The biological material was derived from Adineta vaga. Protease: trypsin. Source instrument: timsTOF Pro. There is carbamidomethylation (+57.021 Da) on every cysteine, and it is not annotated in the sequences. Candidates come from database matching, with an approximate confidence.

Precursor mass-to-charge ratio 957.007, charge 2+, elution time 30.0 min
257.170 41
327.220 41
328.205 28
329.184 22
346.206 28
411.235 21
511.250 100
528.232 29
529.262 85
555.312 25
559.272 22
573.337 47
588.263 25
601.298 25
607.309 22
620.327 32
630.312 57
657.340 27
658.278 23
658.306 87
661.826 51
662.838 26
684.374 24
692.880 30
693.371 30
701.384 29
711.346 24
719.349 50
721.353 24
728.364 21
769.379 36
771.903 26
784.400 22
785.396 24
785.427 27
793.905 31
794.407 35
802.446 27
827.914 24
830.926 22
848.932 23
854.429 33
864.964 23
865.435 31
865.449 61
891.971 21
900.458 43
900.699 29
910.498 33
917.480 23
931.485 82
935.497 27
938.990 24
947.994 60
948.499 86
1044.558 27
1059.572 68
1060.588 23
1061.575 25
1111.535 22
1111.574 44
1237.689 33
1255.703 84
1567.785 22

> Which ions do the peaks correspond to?
511.250 (b6-18); 658.306 (b7); 948.499 (precursor-17^2); 529.262 (b6); 1255.703 (y11); 931.485 (y8); 1059.572 (y9); 947.994 (precursor-18^2); 630.312 (a7); 661.826 (b13-18^2); 719.349 (b14-17^2); 573.337 (y5); 1111.574 (b11); 900.458 (y17^2); 794.407 (y14^2+i); 1237.689 (y11-18); 854.429 (b9); 793.905 (y14^2); 692.880 (y12^2); 701.384 (y6); 346.206 (y3); 785.427 (y7-17); 802.446 (y7); 555.312 (internal PVKET); 785.396 (y14-17^2); 684.374 (y6-17); 784.400 (b15^2); 1567.785 (b15); 329.184 (y3-17)

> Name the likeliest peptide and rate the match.
1. LAAASDEPVKETQNLQAK (prob. 99%)

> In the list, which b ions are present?
b6, b7, b9, b11 and b15.

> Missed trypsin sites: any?
1, C-terminal to K10.

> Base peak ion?
The peak at m/z 511.250 comes from b6-18, that is, the first 6 residues (LAAASD), charge 1+ after loss of water.

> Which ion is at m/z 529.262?
Peak m/z 529.262 -> b6: the first 6 residues (LAAASD), charge 1+.